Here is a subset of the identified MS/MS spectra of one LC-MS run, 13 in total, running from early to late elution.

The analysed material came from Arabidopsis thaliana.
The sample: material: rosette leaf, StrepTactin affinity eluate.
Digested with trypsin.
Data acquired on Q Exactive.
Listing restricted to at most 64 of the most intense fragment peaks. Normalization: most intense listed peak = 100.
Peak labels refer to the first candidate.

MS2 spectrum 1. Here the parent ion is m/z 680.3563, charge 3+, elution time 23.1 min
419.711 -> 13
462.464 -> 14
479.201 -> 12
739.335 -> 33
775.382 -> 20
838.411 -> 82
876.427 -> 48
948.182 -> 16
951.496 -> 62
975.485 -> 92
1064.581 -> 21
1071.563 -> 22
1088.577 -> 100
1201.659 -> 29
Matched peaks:
775.382 y6
876.427 y7 +T
975.485 y8 +V
1088.577 y9 +L
1201.659 y10 +L
739.335 b7
838.411 b8 +V
419.711 b8++
951.496 b9 +L
1064.581 b10 +L
1071.563 y9-NH3
Match: HLGDTSQVLLVTNDRENK
P(correct): 0.90
Precursor neutral mass: 2038.047 Da

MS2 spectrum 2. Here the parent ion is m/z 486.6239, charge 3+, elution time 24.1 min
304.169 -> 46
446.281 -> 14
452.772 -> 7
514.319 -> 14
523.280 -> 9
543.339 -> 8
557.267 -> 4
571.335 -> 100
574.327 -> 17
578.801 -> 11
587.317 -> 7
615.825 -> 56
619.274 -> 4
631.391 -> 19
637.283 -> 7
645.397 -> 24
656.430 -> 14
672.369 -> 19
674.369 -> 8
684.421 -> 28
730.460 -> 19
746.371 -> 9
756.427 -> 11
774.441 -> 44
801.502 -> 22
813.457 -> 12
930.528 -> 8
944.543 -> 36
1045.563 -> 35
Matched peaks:
645.397 y5
774.441 y6 +E
944.543 y8 +GL
514.319 b4
571.335 b5 +G
684.421 b6 +L
813.457 b7 +E
756.427 y6-H2O
543.339 a5
656.430 a6
Match: RFPIGLEEQIKK
P(correct): 0.90
Precursor neutral mass: 1456.850 Da

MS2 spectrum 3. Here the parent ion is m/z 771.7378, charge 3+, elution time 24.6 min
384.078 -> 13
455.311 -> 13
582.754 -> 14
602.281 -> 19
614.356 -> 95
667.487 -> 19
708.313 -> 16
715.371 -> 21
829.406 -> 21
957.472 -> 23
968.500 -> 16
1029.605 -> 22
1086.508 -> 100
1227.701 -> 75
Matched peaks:
1029.605 y9
1227.701 y11 +PT
614.356 y11++
602.281 b5
715.371 b6 +L
829.406 b7 +N
957.472 b9 +AG
1086.508 b10 +E
Match: KEDTQLNAGEPTEEGIKNVIK
P(correct): 0.90
Precursor neutral mass: 2312.192 Da

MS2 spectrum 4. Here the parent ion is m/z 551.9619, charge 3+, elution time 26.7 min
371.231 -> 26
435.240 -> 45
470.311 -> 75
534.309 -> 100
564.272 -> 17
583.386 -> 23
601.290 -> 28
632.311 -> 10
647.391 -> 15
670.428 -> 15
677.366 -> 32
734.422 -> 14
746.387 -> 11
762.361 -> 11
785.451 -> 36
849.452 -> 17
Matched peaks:
435.240 y3 +LM(ox)R
534.309 y4 +V
647.391 y5 +I
734.422 y6 +S
849.452 y7 +D
564.272 b5
677.366 b6 +L
470.311 y4-CH4SO
670.428 y6-CH4SO
785.451 y7-CH4SO
Match: SANKYLQDSIVLM(ox)R
P(correct): 0.99
Precursor neutral mass: 1652.864 Da

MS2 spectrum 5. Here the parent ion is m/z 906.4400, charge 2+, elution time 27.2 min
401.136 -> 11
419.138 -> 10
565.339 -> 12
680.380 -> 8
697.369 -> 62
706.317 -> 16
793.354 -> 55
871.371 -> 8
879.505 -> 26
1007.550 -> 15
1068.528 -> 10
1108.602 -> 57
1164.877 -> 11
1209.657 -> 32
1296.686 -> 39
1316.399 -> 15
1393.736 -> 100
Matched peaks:
565.339 y5
879.505 y8 +SVQ
1007.550 y9 +Q
1108.602 y10 +T
1209.657 y11 +T
1296.686 y12 +S
1393.736 y13 +P
697.369 y13++
419.138 b4
401.136 b4-H2O
Match: SESDPSTTQSVQGFITK
P(correct): 0.90
Precursor neutral mass: 1810.865 Da

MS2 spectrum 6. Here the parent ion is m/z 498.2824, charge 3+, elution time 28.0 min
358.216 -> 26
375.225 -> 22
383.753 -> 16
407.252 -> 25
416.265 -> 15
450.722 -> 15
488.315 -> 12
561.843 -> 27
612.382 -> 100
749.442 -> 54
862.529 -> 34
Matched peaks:
416.265 y4
612.382 y6 +PV
749.442 y7 +H
375.225 y7++
862.529 y8 +I
488.315 y9++ +I
561.843 y10++ +F
407.252 y11+++ +P
358.216 int PFI
Match: SGEPFIIHPVAVAR
P(correct): 0.90
Precursor neutral mass: 1491.825 Da

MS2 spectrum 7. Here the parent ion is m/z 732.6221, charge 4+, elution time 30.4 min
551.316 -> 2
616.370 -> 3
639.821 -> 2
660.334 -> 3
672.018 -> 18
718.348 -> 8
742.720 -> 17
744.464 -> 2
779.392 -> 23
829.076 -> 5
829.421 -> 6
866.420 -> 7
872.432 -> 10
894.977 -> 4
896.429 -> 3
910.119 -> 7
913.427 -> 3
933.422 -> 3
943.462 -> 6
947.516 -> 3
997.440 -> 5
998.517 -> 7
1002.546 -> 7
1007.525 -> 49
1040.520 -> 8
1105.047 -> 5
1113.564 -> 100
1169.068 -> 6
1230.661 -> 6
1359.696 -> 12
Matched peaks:
616.370 y5
744.464 y6 +K
1002.546 y8 +EE
551.316 y9++ +V
1230.661 y10 +E
1359.696 y11 +E
1007.525 y17++
672.018 y17+++
1113.564 y19++ +PD
742.720 y19+++
829.076 y21+++ +MQ
943.462 y24+++ +TIE
998.517 y17-H2O++
1105.047 y19-NH3++
1169.068 y20-NH3++
896.429 b8-H2O
Match: VTIEMQPDPEKATQEEVEEKNILEK
P(correct): 0.90
Precursor neutral mass: 2926.459 Da

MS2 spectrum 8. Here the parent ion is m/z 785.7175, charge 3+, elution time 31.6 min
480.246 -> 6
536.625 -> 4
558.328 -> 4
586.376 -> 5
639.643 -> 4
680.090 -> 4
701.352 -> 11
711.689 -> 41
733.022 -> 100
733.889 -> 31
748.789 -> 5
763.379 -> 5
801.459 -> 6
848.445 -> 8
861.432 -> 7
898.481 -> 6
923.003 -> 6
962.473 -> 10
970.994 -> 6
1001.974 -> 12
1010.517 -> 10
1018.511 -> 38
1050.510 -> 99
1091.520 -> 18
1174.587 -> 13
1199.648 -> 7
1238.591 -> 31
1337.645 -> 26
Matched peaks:
586.376 y5
848.445 y7 +DM(ox)
962.473 y8 +N
1091.520 y9 +E
1238.591 y10 +F
1337.645 y11 +V
1001.974 y17++
1050.510 y18++ +P
898.481 y8-CH4SO
1174.587 y10-CH4SO
1018.511 y18-CH4SO++
Match: TGPPSTYADKVFENDM(ox)NIALR
P(correct): 0.90
Precursor neutral mass: 2354.131 Da

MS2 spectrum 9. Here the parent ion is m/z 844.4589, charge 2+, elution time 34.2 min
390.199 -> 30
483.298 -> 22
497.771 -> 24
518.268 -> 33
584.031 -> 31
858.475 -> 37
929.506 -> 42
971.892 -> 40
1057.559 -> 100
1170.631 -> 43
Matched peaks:
858.475 y7
929.506 y8 +A
1057.559 y9 +Q
1170.631 y10 +I
390.199 b3 +LFE
518.268 b4 +Q
Match: LFEQIQANQLENLK
P(correct): 0.90
Precursor neutral mass: 1686.903 Da

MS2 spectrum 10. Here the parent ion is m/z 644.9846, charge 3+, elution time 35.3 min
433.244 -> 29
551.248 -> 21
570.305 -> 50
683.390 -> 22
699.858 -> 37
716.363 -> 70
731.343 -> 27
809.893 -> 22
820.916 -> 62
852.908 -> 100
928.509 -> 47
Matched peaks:
433.244 y4
570.305 y5 +H
683.390 y6 +L
852.908 y15++
820.916 y15-CH4SO++
Match: DLSGVHFAM(ox)EFLHANTK
P(correct): 0.90
Precursor neutral mass: 1931.932 Da

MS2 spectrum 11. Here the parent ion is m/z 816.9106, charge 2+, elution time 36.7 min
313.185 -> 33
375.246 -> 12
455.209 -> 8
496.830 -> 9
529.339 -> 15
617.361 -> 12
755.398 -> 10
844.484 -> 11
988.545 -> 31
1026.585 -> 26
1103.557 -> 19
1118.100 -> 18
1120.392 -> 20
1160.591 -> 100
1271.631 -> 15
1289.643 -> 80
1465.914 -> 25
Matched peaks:
617.361 y5
844.484 y7 +NL
988.545 y9 +GS
1103.557 y10 +D
1160.591 y11 +G
1289.643 y12 +E
1271.631 y12-H2O
455.209 b4-H2O
Match: ETIEGDGSNLLESLR
P(correct): 0.90
Precursor neutral mass: 1631.807 Da

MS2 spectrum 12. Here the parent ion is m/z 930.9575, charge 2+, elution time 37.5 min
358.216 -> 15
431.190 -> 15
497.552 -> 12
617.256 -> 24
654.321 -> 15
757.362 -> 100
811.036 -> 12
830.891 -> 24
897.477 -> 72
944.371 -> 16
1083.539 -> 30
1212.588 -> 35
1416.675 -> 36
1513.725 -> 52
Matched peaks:
358.216 y3 +NPK
897.477 y8
1083.539 y10 +GE
1212.588 y11 +E
1416.675 y13 +GF
1513.725 y14 +P
757.362 y14++
830.891 y15++ +F
Match: VTFPGFEGEPDDVLNPK
P(correct): 0.90
Precursor neutral mass: 1859.900 Da

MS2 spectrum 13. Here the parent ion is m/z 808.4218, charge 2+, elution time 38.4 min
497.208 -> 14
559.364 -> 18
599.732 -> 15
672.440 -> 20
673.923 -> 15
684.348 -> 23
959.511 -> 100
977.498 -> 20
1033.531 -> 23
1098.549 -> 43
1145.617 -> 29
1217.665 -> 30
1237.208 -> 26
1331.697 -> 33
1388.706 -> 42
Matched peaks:
559.364 y5
672.440 y6 +I
959.511 y9 +GDD
1145.617 y11 +SV
1331.697 y13 +DA
1388.706 y14 +G
Match: NLGDASVGDDIGTLLR
P(correct): 0.90
Precursor neutral mass: 1614.829 Da